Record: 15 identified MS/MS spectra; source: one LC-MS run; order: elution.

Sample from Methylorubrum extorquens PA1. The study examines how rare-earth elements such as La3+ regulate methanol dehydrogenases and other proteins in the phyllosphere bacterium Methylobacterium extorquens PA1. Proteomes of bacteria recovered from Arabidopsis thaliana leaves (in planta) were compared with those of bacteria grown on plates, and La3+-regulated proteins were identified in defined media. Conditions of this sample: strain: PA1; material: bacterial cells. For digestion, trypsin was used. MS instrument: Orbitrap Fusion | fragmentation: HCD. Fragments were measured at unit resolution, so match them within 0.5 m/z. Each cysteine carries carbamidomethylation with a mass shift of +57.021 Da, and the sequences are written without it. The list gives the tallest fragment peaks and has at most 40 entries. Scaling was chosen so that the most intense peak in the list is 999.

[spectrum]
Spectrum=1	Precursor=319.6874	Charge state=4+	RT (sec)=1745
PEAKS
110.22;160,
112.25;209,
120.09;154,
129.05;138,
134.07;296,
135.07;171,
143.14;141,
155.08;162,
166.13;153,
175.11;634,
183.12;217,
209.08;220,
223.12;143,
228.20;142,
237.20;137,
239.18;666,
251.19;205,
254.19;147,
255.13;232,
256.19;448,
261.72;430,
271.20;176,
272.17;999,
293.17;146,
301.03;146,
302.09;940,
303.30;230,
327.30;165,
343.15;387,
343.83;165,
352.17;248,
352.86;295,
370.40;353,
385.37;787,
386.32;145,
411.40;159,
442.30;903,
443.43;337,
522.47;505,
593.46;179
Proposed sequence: VRADIQAHLPR
Confidence: almost certain, 99%
Bond coverage: 8 of 10
Measured neutral mass: 1274.720 Da
Order taken from the database: V1-R2, I5-Q6
Peak assignments:
110.22: Imm-H
175.11: y1
228.20: a2
254.19: y2-18
256.19: b2
261.72: y4^2
272.17: y2
327.30: b3
385.37: y3
386.32: y3 iso1
442.30: b4
443.43: b4 iso1
522.47: y4
593.46: y5

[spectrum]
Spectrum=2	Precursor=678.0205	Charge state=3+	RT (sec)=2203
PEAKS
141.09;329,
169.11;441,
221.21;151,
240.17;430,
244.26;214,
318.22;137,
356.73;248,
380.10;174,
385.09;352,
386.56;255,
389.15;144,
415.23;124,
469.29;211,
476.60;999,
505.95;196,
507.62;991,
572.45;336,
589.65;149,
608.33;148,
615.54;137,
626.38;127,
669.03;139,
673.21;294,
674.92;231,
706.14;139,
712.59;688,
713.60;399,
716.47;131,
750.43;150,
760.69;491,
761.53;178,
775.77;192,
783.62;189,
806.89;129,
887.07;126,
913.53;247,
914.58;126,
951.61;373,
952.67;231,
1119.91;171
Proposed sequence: LEQQGSAGAAPAPAAPAASAAPK
Confidence: highly likely, 90%
Bond coverage: 7 of 22
Source protein: Invasion-associated locus B family protein (BK022_24090, A0A1S1P127)
Species: Methylorubrum extorquens
Measured neutral mass: 2031.040 Da
Order taken from the database: L1-A10, P13-A14, A17-A21, P22-K23
Peak assignments:
244.26: y2
386.56: y4 or b8^2
476.60: y11^2
505.95: b11^2
615.54: y7
626.38: b6-17
712.59: y8
713.60: y8 iso1
783.62: y9
913.53: b10
914.58: b10 iso1
951.61: y11
952.67: y11 iso1
1119.91: y13

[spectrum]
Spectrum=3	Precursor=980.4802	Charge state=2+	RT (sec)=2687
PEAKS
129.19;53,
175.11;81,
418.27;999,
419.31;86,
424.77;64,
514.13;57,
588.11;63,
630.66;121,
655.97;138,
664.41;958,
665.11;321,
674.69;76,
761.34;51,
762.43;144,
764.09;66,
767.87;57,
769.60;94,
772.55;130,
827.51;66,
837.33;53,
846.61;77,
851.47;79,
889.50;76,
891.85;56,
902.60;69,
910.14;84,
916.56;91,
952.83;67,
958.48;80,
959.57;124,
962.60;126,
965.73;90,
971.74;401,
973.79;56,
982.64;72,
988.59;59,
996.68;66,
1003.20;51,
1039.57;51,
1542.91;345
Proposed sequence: STVETDQWQVRPDGSVR
Confidence: highly likely, 90%
Bond coverage: 7 of 16
Source protein: GTPase Era (era, A0A1P8QUH7)
Species: Methylorubrum extorquens
Measured neutral mass: 1958.946 Da
Order taken from the database: S1-V3, T5-D6, W8-R11, P12-D13, G14-V16
Peak assignments:
175.11: y1
418.27: y4
419.31: y4 iso1
630.66: y6
664.41: y11^2
761.34: b7
769.60: y7-17
772.55: y13^2
837.33: y14^2
971.74: parent-18^2
996.68: y9-17
1542.91: b13

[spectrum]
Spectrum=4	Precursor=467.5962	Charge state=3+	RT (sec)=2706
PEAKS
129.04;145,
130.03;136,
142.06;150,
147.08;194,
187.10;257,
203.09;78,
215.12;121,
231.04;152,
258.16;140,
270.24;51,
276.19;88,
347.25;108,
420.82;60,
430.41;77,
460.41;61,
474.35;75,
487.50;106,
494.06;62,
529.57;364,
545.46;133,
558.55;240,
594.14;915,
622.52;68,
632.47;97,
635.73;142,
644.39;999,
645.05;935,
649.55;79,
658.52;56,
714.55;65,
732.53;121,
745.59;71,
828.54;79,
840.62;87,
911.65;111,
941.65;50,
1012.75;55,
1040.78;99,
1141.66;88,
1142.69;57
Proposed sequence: ITEAQLREIAEK
Confidence: almost certain, 99%
Bond coverage: 9 of 11
Source protein: Large ribosomal subunit protein uL11 (rplK, A9W8M0)
Species: Methylorubrum extorquens
Measured neutral mass: 1399.767 Da
Order taken from the database: Q5-L6, R7-E8
Peak assignments:
129.04: y1-18
147.08: y1
187.10: a2
215.12: b2
231.04: y4^2
258.16: y2-18
276.19: y2
347.25: y3
420.82: y7-18^2
460.41: y4
494.06: y8^2
529.57: y9^2
594.14: y10^2
644.39: y11^2
745.59: y6
941.65: b8

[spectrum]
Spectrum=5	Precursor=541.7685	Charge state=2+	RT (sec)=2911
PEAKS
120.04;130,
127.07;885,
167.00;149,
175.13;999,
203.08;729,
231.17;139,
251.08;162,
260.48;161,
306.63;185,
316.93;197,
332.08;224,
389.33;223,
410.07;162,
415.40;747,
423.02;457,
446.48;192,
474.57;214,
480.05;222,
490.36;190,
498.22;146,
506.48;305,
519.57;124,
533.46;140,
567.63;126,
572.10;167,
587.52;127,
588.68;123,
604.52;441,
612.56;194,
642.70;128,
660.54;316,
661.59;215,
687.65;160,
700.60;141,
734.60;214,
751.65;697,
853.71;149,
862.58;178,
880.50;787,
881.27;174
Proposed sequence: AMEFNTLTR
Confidence: almost certain, 99%
Bond coverage: 6 of 8
Source protein: DNA polymerase I (polA, A0A1S1P3R8)
Species: Methylorubrum extorquens
Measured neutral mass: 1081.522 Da
Order taken from the database: L7-R9
Peak assignments:
120.04: Imm-F
175.13: y1 or a2
203.08: b2
332.08: b3
389.33: y3
490.36: y4
506.48: y8^2
604.52: y5
751.65: y6
880.50: y7

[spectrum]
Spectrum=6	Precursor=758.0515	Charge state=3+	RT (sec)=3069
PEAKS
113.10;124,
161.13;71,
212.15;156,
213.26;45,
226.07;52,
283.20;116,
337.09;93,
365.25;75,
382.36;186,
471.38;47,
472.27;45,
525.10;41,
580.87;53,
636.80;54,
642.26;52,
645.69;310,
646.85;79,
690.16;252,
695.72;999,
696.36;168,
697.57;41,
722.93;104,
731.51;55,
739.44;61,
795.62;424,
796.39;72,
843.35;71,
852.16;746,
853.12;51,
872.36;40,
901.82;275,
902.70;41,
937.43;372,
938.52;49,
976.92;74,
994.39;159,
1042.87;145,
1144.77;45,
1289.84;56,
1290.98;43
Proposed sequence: GMPNAVIANDPEGKFDREALK
Confidence: highly likely, 90%
Bond coverage: 8 of 20
Source protein: Carbamoyl phosphate synthase small chain (carA, B7KY50)
Species: Methylorubrum extorquens
Measured neutral mass: 2271.133 Da
Order taken from the database: G1-M2, A8-D10, P11-F15, D16-K21
Peak assignments:
161.13: a2
471.38: b5
645.69: y11^2
695.72: y19^3
731.51: y6
795.62: y14^2
852.16: y15^2
901.82: y16^2
937.43: y17^2
994.39: y18^2
1042.87: y19^2
1289.84: y11
1290.98: y11 iso1

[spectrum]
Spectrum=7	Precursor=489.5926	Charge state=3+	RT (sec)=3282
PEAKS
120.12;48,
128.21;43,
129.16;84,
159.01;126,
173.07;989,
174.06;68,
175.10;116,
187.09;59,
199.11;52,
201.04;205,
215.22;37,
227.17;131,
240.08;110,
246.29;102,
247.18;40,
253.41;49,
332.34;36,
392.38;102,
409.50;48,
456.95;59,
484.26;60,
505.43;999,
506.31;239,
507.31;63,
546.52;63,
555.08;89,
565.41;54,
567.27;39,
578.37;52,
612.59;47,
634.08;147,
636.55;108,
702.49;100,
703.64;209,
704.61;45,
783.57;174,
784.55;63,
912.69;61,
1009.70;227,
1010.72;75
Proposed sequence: TVASVPEFAFKDR
Confidence: almost certain, 99%
Bond coverage: 8 of 12
Source protein: Diacylglycerol kinase (dmrA, A0A1S1P1D0)
Species: Methylorubrum extorquens
Measured neutral mass: 1465.756 Da
Order taken from the database: T1-V2, A3-S4, F10-D12
Peak assignments:
120.12: Imm-F
173.07: a2
175.10: y1
201.04: b2 or y3-18^2
392.38: y6^2
456.95: y7^2
505.43: y8^2
555.08: y9^2
565.41: y4
634.08: y11^2
636.55: y5
783.57: y6
784.55: y6 iso1
912.69: y7
1009.70: y8
1010.72: y8 iso1

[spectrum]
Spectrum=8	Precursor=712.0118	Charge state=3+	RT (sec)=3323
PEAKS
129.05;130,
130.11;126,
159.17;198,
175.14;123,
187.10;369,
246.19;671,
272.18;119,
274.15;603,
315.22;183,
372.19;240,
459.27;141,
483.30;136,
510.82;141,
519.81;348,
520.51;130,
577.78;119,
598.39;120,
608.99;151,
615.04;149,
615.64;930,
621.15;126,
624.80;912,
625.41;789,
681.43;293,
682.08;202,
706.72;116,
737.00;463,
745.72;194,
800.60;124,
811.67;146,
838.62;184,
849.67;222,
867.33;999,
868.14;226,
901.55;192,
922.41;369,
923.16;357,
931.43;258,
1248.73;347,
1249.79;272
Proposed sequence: SWQGWQIPIHTSDAHGSAR
Confidence: almost certain, 99%
Bond coverage: 11 of 18
Measured neutral mass: 2133.014 Da
Order taken from the database: S1-W2, P8-I9, H10-T11, S12-D13, A14-S17
Peak assignments:
159.17: Imm-W
175.14: y1
246.19: y2
274.15: b2
315.22: y3-18
372.19: y4-18
459.27: b4
510.82: y10-18^2
519.81: y10^2
598.39: y6
621.15: y17^3
624.80: y12^2
681.43: y13^2
745.72: y14^2
800.60: y8
838.62: y15^2
867.33: y16^2
901.55: y9 or b16^2
931.43: y17^2
1248.73: y12
1249.79: y12 iso1

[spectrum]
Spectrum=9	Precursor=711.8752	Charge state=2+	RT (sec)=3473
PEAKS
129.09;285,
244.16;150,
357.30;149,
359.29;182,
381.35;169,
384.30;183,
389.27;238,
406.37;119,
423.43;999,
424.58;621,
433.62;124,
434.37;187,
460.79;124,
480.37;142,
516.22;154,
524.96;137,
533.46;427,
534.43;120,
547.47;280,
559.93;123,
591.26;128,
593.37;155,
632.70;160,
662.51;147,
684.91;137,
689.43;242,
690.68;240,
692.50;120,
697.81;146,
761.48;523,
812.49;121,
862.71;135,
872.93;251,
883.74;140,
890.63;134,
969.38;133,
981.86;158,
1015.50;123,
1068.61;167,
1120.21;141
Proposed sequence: SSSGTIETLSAITR
Confidence: highly likely, 90%
Bond coverage: 4 of 13
Measured neutral mass: 1421.736 Da
Order taken from the database: S1-I6, T8-L9, S10-A11, I12-R14
Peak assignments:
244.16: b3-18
381.35: y7^2
389.27: y3
533.46: b6
534.43: b6 iso1
547.47: y5
662.51: b7
761.48: y7
890.63: y8

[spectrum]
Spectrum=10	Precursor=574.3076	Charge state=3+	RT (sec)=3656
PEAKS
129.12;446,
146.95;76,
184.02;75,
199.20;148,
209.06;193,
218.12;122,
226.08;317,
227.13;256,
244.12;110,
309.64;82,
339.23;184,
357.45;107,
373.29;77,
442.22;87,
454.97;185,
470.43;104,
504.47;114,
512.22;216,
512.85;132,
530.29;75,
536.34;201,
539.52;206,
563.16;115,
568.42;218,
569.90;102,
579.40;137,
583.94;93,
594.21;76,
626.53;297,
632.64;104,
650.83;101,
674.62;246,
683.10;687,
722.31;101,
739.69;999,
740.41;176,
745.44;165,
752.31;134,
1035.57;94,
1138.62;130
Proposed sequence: DKLLLDDYLEREAK
Confidence: almost certain, 99%
Bond coverage: 9 of 13
Measured neutral mass: 1719.901 Da
Order taken from the database: D1-K2, L9-E12
Peak assignments:
129.12: y1-18
146.95: y1
218.12: y2
226.08: b2-18
244.12: b2
339.23: b3-18
357.45: b3
373.29: y6^2
442.22: a4
454.97: y7^2
470.43: b4
512.22: y8^2
536.34: b9-18^2 or y13^3
568.42: parent-18^3
569.90: y9^2
626.53: y10^2
683.10: y11^2
739.69: y12^2
745.44: y6
752.31: b12^2
1138.62: y9

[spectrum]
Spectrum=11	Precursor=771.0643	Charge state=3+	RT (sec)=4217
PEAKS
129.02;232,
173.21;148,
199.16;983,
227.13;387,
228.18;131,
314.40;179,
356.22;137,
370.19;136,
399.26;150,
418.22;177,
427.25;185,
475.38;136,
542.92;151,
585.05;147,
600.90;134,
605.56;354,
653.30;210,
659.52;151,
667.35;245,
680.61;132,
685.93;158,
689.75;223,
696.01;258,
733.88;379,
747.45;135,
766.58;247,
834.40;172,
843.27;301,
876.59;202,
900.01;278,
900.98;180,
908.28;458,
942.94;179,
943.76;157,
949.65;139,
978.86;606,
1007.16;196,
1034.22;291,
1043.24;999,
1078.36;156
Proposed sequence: LLEAAAEAHEDLVDTKPFWR
Confidence: highly likely, 90%
Bond coverage: 5 of 19
Measured neutral mass: 2310.171 Da
Order taken from the database: A5-V13, T15-R20
Peak assignments:
199.16: a2
227.13: b2
356.22: b3
399.26: a4
427.25: b4
475.38: y7^2
605.56: y4 or y15^3
696.01: y18^3
834.40: y6
942.94: y16^2
949.65: y7
978.86: y17^2
1034.22: y18-18^2
1043.24: y18^2

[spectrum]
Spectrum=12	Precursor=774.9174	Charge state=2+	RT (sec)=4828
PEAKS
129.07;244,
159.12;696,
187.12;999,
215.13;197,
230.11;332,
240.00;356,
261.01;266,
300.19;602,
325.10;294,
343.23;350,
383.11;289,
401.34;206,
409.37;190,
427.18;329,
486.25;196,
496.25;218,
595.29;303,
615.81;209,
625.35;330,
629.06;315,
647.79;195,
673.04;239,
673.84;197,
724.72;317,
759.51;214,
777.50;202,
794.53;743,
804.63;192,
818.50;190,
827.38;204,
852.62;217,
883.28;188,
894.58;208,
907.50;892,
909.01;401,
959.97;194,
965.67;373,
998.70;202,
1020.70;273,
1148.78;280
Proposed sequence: SVLTQIIFEQENK
Confidence: almost certain, 99%
Bond coverage: 7 of 12
Source protein: Putative regulator for granule-associated proteins (phaR, Q9APJ1)
Species: Methylorubrum extorquens
Measured neutral mass: 1547.820 Da
Order taken from the database: S1-V2, F8-E11, N12-K13
Peak assignments:
129.07: y1-18
159.12: a2
187.12: b2
261.01: y2
300.19: b3
383.11: b4-18
401.34: b4
625.35: y10^2
673.04: y11-18^2
777.50: y6-17
794.53: y6
907.50: y7
1020.70: y8
1148.78: y9

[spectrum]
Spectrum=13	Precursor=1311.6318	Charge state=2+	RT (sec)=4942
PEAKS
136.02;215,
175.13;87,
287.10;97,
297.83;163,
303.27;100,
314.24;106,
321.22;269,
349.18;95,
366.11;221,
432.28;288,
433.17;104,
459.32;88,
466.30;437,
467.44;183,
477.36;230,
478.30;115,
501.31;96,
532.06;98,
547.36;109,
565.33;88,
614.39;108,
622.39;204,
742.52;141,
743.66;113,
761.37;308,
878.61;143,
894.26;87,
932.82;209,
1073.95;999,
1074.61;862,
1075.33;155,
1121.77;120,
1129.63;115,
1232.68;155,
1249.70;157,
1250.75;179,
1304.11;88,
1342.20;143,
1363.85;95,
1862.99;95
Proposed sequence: GAGYQPGEPNFAAIQGWNAAGVYQR
Confidence: highly likely, 90%
Bond coverage: 11 of 24
Measured neutral mass: 2621.249 Da
Order taken from the database: G1-Y4, P6-E8, P9-I14, G16-W17, N18-A20
Peak assignments:
175.13: y1
303.27: y2
321.22: a4
349.18: b4
459.32: b5-18
466.30: y3
467.44: y3 iso1
477.36: b5
547.36: y4-18
565.33: y4
614.39: b7-17
622.39: y5
742.52: b8-18
878.61: y8
1073.95: y20^2
1121.77: y10
1232.68: y11-17 or a13
1249.70: y11
1862.99: y17

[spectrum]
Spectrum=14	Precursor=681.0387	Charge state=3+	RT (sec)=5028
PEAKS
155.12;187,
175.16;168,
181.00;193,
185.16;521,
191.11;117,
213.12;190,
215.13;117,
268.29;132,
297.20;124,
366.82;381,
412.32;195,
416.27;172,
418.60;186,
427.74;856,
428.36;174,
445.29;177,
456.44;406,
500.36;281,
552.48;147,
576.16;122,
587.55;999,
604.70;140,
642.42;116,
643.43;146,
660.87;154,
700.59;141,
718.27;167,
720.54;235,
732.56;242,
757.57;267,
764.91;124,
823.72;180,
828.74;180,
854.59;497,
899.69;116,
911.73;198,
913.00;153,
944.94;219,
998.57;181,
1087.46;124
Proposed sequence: IVPTVFSEAVSGPGLSPVER
Confidence: almost certain, 99%
Bond coverage: 9 of 19
Source protein: DUF3313 domain-containing protein (KEC54_18850, A0A1P8QRK5)
Species: Methylorubrum extorquens
Measured neutral mass: 2040.094 Da
Order taken from the database: I1-V2, P3-V10, P17-E19
Peak assignments:
175.16: y1
185.16: a2
213.12: b2
427.74: y8^2
456.44: y9^2
500.36: y4
576.16: y12-18^2
587.55: y5
700.59: y6
757.57: y7
854.59: y8
911.73: y9
998.57: y10

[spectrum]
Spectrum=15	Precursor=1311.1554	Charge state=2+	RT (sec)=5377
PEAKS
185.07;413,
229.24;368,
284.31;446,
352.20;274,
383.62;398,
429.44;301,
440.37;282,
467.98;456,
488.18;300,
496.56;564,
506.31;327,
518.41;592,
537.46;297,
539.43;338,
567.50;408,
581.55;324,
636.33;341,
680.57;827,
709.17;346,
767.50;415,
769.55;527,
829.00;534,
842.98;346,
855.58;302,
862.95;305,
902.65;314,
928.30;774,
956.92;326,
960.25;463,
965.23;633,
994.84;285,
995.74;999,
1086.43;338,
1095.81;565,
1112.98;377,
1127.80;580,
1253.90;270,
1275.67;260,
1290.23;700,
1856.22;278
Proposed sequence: APDALVLSPGPCTPNEAGICLDVVR
Confidence: highly likely, 90%
Bond coverage: 5 of 24
Measured neutral mass: 2620.296 Da
Order taken from the database: P2-D3, A4-V6, P9-R25
Peak assignments:
284.31: b3
440.37: a5
539.43: a6
567.50: b6
680.57: b7
767.50: b8
928.30: y17^2
1275.67: y24^2